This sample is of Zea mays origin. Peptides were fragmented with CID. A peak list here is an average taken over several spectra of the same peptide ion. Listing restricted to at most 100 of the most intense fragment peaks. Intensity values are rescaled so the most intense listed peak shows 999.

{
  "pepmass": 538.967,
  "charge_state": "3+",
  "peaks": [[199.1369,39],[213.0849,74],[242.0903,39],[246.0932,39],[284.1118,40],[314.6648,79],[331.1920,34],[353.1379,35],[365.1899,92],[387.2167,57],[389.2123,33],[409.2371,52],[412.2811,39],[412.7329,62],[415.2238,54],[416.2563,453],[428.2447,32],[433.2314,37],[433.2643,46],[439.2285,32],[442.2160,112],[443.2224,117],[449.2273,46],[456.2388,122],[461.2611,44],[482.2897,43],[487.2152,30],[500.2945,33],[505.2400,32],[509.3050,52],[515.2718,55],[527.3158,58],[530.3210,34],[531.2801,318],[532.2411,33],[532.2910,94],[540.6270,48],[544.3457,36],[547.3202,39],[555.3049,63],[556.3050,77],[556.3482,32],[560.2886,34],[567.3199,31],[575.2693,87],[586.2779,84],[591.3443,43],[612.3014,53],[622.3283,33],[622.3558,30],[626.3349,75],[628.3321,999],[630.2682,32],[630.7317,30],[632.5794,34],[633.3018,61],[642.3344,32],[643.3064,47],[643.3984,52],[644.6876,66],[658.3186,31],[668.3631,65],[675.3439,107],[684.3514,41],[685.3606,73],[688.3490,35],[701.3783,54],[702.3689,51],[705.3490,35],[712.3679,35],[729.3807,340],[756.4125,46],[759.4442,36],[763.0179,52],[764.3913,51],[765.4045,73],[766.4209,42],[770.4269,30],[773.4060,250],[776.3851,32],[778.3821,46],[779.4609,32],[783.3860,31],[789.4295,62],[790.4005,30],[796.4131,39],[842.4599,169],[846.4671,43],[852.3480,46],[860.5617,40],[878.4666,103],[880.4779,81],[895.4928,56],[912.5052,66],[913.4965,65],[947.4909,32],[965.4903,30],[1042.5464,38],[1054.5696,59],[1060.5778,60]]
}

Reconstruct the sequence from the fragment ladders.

Precursor (3+) at m/z 538.967: neutral mass 1613.879 Da.

The y series goes from the C-terminus, and its starting value is water plus a proton (19.018):
y? 416.2563: +397.2385 = an unread stretch
y? 531.2801: +115.0238 = D
y? 628.3321: +97.0520 = P
y? 729.3807: +101.0486 = T
y? 842.4599: +113.0792 = L/I
y? 913.4965: +71.0366 = A
y? 1060.5778: +147.0813 = F
What is left from the last y ion to MH+: 554.31 = an unread stretch

b series | from N-terminus | start H+ (1.007):
b2 199.1369: +198.1296 = a mass that would fit V + V
b4 442.2160: +243.0791 = a gap that fits D + Q, or E + N (order open)
b5 555.3049: +113.0889 = L/I
b6 702.3689: +147.0640 = F
b7 773.4060: +71.0371 = A

That gives {198.1296}{243.0791}LFALTPD{397.2385}; these steps do not settle the rest. I and L are not distinguished.

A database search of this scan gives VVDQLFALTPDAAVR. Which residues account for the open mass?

198.1296 = VV (calculated 198.137)
243.0791 = DQ (calculated 243.086)
397.2385 = AAVR (calculated 397.244)
Total: 1613.878 Da calculated, 1613.879 Da from the precursor.

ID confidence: high
Ions assigned:
m/z 199.1369: b2
m/z 213.0849: internal PD
m/z 314.6648: y6^2
m/z 365.1899: y7^2
m/z 389.2123: internal QLF
m/z 412.7329: y8-H2O^2
m/z 416.2563: y4
m/z 433.2314: internal FALT
m/z 442.2160: b4
m/z 456.2388: internal VDQL
m/z 527.3158: a5
m/z 531.2801: y5
m/z 532.2910: y5 13C
m/z 555.3049: b5
m/z 628.3321: y6
m/z 684.3514: b6-H2O
m/z 702.3689: b6
m/z 729.3807: y7
m/z 773.4060: b7
m/z 842.4599: y8
m/z 895.4928: y9-H2O
m/z 913.4965: y9
m/z 1042.5464: y10-H2O
m/z 1060.5778: y10